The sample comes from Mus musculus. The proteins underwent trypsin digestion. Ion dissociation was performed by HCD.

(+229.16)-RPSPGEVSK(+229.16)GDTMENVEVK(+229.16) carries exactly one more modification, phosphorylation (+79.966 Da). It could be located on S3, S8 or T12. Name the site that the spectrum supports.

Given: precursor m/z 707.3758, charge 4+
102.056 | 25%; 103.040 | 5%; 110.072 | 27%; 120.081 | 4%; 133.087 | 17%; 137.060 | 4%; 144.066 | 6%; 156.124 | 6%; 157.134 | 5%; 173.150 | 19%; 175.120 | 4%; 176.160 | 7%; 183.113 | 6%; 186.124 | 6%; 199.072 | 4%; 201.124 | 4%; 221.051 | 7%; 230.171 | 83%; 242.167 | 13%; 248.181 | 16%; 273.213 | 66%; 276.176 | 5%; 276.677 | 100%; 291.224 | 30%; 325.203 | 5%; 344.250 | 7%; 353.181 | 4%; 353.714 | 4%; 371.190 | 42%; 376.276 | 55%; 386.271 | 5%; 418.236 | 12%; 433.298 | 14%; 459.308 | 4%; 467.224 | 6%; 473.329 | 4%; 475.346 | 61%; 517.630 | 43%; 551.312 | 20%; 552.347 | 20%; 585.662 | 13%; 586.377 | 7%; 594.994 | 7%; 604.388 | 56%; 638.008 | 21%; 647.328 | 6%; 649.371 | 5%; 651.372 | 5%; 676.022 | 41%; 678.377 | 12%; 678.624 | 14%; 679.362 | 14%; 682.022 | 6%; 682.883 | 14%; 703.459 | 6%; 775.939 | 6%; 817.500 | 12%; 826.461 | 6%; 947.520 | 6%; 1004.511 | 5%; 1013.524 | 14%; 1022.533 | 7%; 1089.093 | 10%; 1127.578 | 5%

The site of modification is S3; the peptide is (+229.16)-RPS(+79.97)PGEVSK(+229.16)GDTMENVEVK(+229.16). The evidence from b6²⁺ at 467.224, y13²⁺ at 947.520 and y16²⁺ at 1089.093 fits S3 and not S8. Judged by y9²⁺ at 647.328, y13²⁺ at 947.520 and y16²⁺ at 1089.093, the fit is to S3 and not to T12.

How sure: 99%
Labelled peaks: 102.056 imm E; 230.171 intact tag; 242.167 b2²⁺; 276.677 b3-H3PO4²⁺; 325.203 b4-H3PO4²⁺; 353.714 b5-H3PO4²⁺; 376.276 y1; 386.271 b1; 418.236 b6-H3PO4²⁺; 467.224 b6²⁺; 475.346 y2; 552.347 b3-H3PO4; 586.377 y3-H2O; 604.388 y3; 647.328 y9²⁺; 682.883 p-H3PO4⁴⁺; 703.459 y4; 775.939 b11-H3PO4²⁺; 817.500 y5; 826.461 b12-H3PO4²⁺; 947.520 y13²⁺; 1013.524 b15-H3PO4²⁺; 1089.093 y16²⁺; 1127.578 b17-H3PO4²⁺